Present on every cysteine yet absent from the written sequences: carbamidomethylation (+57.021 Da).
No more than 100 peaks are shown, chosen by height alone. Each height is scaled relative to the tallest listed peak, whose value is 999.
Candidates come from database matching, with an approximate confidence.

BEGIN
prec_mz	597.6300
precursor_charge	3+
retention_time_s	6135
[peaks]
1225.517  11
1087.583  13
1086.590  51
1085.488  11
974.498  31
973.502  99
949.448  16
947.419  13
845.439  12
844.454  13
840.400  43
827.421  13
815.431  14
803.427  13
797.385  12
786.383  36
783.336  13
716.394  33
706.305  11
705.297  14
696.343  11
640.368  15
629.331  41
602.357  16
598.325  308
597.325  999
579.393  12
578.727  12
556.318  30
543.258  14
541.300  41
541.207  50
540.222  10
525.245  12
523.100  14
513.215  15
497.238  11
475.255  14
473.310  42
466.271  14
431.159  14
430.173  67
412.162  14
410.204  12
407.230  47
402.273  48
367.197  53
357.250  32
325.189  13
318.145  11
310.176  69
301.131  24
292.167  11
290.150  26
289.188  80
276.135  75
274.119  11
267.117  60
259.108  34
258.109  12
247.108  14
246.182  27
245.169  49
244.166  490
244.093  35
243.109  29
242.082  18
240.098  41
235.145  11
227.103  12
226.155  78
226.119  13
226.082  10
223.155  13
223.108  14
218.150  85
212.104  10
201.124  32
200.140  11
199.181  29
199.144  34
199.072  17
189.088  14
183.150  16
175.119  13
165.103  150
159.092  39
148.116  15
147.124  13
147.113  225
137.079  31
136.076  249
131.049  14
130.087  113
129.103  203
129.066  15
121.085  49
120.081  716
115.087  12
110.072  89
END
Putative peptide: FQEYHIQ(+0.98)QNEALAAK 0.85 / FQEYHIQQ(+0.98)NEALAAK 0.15
The fragments leave the site open.
Modifications: deamidation on Q7; Theoretical neutral mass: 1789.8635 Da; Mass error: +2.6 ppm; Backbone bonds with an ion: 11 of 14; Protein: Mitochondrial import inner membrane translocase subunit Tim9 (TIMM9, Q9Y5J7); Residues whose order the peaks leave open: F1-Q2, E3-H5
Peaks accounted for, taking the likeliest candidate: 120.081: F immonium; 136.076: Y immonium; 147.113: y1; 129.103: y1-H2O; 130.087: y1-NH3; 973.502: y9; 110.072: H immonium; 218.150: y2; 289.188: y3; 276.135: b2; 430.173: internal-EYH; 1086.590: y10; 121.085: F immonium 13C; 402.273: y4; 473.310: y5; 240.098: internal-QE-H2O; 244.093: internal-NE; 259.108: b2-NH3; 716.394: y7; 201.124: y2-NH3; 137.079: Y immonium 13C; 974.498: y9 13C; 243.109: internal-QN; 301.131: internal-YH; 602.357: y6; 148.116: y1 13C; 412.162: internal-EYH-H2O; 705.297: b5; 543.258: internal-EYHI; 844.454: y8; 827.421: y8-NH3; 947.419: b7; 258.109: internal-QE; 200.140: y2-H2O; 706.305: b5 13C; 226.082: internal-NE-H2O

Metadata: The sample material stems from Homo sapiens. Recorded for this sample: strain: HEK293T; material: cells; method: Q Exactive, data-dependent MS/MS. Proteins were proteolysed with trypsin. Ion dissociation was performed by HCD.